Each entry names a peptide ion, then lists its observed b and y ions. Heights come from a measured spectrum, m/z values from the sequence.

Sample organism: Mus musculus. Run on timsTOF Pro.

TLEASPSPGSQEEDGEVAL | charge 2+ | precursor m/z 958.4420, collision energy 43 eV
302.207 80 y3
344.182 100 b3
502.251 72 b5
603.298 47 y6
686.336 21 b7
732.341 51 y7
927.442 13 b10

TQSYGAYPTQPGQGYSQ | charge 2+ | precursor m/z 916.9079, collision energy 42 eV
397.172 85 y3
480.209 100 b4
608.267 71 b6
736.326 93 y7
771.331 71 b7
969.431 92 b9
1062.485 60 y10
1097.490 21 b10

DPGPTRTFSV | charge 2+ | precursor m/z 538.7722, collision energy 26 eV
453.234 100 y4
468.209 22 b5
609.336 47 y5
624.310 55 b6
710.383 65 y6
725.358 27 b7
807.436 73 y7
864.457 58 y8
872.426 34 b8
959.458 67 b9
961.510 34 y9